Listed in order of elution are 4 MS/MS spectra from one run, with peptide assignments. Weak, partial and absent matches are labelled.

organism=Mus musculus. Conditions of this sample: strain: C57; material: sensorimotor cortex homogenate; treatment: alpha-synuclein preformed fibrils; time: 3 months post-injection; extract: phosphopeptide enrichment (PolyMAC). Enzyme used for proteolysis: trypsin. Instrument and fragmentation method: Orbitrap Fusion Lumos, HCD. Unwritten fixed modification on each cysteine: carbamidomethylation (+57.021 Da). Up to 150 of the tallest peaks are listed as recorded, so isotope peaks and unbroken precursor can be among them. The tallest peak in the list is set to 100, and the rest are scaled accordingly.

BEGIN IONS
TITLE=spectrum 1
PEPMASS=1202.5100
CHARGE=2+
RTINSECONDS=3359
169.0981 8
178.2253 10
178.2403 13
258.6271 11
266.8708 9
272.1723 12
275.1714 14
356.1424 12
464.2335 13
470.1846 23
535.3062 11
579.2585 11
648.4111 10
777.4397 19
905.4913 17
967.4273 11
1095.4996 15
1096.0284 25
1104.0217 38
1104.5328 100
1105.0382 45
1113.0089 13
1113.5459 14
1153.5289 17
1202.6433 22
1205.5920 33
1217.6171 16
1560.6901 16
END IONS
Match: RQLHIEGAS(+79.97)LELS(+79.97)DDDTESK via the M+1 peak 90%
Ions assigned: 464.23 = y4, 535.31 = b4, 579.26 = y5, 777.44 = b6, 905.49 = b8

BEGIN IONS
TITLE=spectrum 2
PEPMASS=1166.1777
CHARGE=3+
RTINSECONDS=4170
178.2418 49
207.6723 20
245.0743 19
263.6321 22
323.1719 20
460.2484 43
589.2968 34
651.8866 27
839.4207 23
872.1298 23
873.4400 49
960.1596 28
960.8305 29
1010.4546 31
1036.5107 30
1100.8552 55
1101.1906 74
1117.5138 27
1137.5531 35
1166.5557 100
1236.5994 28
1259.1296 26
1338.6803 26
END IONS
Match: YS(+79.97)GHDDLIRS(+79.97)DVSDISTHTVTYGNIEGNAAK via the M+1 peak 5%; alternatively YSGHDDLIRS(+79.97)DVS(+79.97)DISTHTVTYGNIEGNAAK via the M+1 peak 5%; alternatively YS(+79.97)GHDDLIRSDVS(+79.97)DISTHTVTYGNIEGNAAK via the M+1 peak 5%; alternatively YSGHDDLIRS(+79.97)DVSDIS(+79.97)THTVTYGNIEGNAAK via the M+1 peak 5%
Ions assigned, taking the likeliest candidate: 460.25 = y5, 589.30 = y6, 873.44 = y9, 1036.51 = y10, 1137.55 = y11, 1236.60 = y12

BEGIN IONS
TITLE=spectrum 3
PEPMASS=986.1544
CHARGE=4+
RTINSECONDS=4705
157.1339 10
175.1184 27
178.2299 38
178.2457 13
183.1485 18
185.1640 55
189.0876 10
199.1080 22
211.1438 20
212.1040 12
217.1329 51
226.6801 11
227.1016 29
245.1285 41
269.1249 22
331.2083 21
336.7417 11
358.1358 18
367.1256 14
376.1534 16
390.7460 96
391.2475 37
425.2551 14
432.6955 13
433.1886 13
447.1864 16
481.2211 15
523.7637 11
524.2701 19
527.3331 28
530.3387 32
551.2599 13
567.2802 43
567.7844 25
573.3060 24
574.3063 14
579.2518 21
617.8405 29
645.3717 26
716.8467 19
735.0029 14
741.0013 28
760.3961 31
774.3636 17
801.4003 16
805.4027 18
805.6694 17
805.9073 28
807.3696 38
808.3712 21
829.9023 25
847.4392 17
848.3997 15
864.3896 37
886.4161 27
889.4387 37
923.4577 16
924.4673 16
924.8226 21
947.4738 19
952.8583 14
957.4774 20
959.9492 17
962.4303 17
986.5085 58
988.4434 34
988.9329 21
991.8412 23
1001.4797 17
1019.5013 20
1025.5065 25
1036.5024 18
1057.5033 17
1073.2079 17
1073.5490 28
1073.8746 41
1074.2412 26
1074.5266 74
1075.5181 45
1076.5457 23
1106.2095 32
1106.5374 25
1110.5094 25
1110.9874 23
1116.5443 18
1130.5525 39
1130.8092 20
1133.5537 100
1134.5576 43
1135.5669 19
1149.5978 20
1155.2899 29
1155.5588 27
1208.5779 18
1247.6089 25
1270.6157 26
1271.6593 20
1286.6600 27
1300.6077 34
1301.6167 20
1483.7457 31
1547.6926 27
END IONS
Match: GQT(+79.97)YATEWSDDESGNPFGGNEAN(+0.98)GGANPFEDDAKGVR via the M+1 peak 90%
Ions assigned: 175.12 = y1, 269.12 = b3-H3PO4, 331.21 = y3, 358.14 = GGNE internal, 530.34 = y5, 567.28 = y10^2, 567.78 = y10^2 isotope, 645.37 = y6, 716.85 = y14^2, 760.40 = y7, 774.36 = y15^2, 889.44 = y8, 959.95 = y19^2, 988.44 = y20^2, 1036.50 = y9, 1110.51 = y22^2, 1116.54 = y10-NH3, 1133.55 = y10, 1134.56 = y10 isotope, 1135.57 = y10 2nd isotope, 1247.61 = y11, 1300.61 = y12-H2O, 1301.62 = y12-H2O isotope, 1547.69 = y15

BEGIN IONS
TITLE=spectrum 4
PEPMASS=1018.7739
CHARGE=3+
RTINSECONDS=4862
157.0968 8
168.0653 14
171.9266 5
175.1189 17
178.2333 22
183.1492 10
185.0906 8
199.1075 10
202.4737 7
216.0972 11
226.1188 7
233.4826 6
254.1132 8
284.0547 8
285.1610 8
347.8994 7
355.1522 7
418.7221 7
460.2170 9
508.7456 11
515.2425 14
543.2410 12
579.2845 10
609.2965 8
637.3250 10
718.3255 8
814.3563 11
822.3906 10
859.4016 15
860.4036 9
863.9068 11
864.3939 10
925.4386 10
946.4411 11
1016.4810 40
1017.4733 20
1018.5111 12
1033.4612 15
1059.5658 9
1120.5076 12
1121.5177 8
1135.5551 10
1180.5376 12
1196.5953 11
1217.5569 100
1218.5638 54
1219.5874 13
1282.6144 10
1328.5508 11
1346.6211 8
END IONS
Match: AIGSGESET(+79.97)PPSTPTSQEPSSSGGFEFFR via the M+1 peak 35%; alternatively AIGSGESETPPST(+79.97)PTSQEPSSSGGFEFFR via the M+1 peak 25%; alternatively AIGSGESETPPS(+79.97)TPTSQEPSSSGGFEFFR via the M+1 peak 10%; alternatively AIGSGESETPPSTPTS(+79.97)QEPSSSGGFEFFR via the M+1 peak 10%
Ions assigned, taking the likeliest candidate: 175.12 = y1, 515.24 = b6, 543.24 = PTSQE internal, 814.36 = b9-H3PO4, 859.40 = y7, 860.40 = y7 isotope, 946.44 = y8, 1033.46 = y9, 1120.51 = y10, 1121.52 = y10 isotope, 1217.56 = y11, 1218.56 = y11 isotope, 1346.62 = y12